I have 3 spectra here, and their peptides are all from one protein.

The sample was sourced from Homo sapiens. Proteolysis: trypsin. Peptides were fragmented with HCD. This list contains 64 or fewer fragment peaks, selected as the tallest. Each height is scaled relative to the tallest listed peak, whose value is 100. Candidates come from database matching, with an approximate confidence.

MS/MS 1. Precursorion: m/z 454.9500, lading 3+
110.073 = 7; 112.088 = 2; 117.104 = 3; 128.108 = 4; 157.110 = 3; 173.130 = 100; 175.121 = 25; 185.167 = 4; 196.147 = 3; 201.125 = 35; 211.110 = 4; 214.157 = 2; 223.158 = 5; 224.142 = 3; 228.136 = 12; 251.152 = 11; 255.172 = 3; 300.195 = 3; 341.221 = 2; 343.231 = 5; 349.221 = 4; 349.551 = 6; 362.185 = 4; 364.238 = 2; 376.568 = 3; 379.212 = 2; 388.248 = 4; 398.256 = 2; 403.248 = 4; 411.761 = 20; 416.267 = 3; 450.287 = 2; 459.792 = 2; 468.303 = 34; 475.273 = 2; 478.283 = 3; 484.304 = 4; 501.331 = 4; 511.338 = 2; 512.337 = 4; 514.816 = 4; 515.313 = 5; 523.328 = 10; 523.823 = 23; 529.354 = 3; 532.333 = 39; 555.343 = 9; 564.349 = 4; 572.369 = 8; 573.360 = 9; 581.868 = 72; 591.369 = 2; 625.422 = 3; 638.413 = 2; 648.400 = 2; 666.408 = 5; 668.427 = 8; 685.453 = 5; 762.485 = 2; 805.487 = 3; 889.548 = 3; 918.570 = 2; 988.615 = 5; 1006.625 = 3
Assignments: 175.121 y1; 501.331 y4; 572.369 y5; 685.453 y6; 343.231 y6(2+); 411.761 y7(2+); 468.303 y8(2+); 532.333 y9(2+); 581.868 y10(2+); 388.248 y10(3+); 638.413 y11(2+); 201.125 b2; 300.195 b3; 157.110 y1-18; 484.304 y4-17; 555.343 y5-17; 668.427 y6-17; 805.487 y7-17; 403.248 y7-17(2+); 918.570 y8-17; 459.792 y8-17(2+); 523.823 y9-17(2+); 573.360 y10-17(2+); 523.328 b5-18; 173.130 a2; 223.158 internal LH-28; 228.136 internal VQ; 251.152 internal LH; 341.221 internal LVQ; 364.238 internal LHL; 379.212 internal QLH; 398.256 internal AGLR; 478.283 internal VQLH; 110.073 imm(H); 112.088 imm(R-17)
Putative IDs:
- SLVQLHLAGLRR, probability 90%

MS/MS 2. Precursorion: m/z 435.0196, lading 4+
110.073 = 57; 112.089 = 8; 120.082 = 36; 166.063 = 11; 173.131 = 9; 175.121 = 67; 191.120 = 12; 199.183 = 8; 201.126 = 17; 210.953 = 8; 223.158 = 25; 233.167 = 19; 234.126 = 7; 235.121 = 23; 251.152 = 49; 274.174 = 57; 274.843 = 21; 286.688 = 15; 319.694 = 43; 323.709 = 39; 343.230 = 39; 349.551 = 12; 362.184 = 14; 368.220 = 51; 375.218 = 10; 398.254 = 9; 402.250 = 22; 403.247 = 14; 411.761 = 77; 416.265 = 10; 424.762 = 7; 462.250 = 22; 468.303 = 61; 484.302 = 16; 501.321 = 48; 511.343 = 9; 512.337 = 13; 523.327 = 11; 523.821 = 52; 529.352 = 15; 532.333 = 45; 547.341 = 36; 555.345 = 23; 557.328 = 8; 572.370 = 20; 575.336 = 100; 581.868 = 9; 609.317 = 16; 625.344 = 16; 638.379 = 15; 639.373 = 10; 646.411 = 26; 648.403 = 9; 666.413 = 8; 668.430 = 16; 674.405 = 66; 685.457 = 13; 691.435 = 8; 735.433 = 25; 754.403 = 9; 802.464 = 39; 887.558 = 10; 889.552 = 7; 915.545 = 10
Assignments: 175.121 y1; 572.370 y5; 286.688 y5(2+); 685.457 y6; 343.230 y6(2+); 411.761 y7(2+); 274.843 y7(3+); 468.303 y8(2+); 532.333 y9(2+); 581.868 y10(2+); 375.218 b3; 462.250 b4; 575.336 b5; 674.405 b6; 802.464 b7; 915.545 b8; 484.302 y4-17; 555.345 y5-17; 668.430 y6-17; 403.247 y7-17(2+); 523.821 y9-17(2+); 557.328 b5-18; 638.379 b12-18(2+); 191.120 a2; 547.341 a5; 646.411 a6; 887.558 a8; 173.131 internal SL-28; 201.126 internal SL; 223.158 internal LH-28; 251.152 internal LH; 398.254 internal AGLR; 110.073 imm(H); 112.089 imm(R-17); 120.082 imm(F)
Putative IDs:
- AFRSLVQLHLAGLRR, probability 99%

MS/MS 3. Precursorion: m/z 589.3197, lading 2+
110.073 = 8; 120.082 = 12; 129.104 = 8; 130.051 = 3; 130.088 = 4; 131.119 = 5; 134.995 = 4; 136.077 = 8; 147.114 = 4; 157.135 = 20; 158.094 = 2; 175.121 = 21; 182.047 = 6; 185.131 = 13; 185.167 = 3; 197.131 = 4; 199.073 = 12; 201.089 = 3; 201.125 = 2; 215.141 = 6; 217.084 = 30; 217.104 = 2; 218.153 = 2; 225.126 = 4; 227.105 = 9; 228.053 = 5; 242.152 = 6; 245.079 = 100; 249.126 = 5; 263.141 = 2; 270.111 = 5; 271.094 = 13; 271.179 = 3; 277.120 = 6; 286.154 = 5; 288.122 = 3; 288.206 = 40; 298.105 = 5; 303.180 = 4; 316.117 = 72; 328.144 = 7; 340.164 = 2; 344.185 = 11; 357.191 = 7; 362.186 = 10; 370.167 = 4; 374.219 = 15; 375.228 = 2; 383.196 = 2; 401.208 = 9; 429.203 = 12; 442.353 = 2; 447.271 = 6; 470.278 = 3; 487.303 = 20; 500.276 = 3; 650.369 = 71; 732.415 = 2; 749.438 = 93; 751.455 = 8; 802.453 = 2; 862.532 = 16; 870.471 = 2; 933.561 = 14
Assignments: 175.121 y1; 303.180 y2; 374.219 y3; 487.303 y4; 650.369 y5; 749.438 y6; 933.561 y8; 245.079 b2; 316.117 b3; 429.203 b4; 158.094 y1-17; 286.154 y2-17; 357.191 y3-17; 470.278 y4-17; 732.415 y6-17; 298.105 b3-18; 217.084 a2; 288.122 a3; 401.208 a4; 157.135 internal AI-28; 185.131 internal AI; 201.089 internal EA; 263.141 internal VY; 136.077 imm(Y)
Putative IDs:
- DEAIVYLAQR, probability 99%

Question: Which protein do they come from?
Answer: F-box/LRR-repeat protein 15 (FBXL15, Q9H469).

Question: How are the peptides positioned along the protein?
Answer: AFRSLVQLHLAGLRR (50-64), SLVQLHLAGLRR (53-64), DEAIVYLAQR (181-190).

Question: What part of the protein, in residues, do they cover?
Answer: A total of 25 of 300 residues (8%).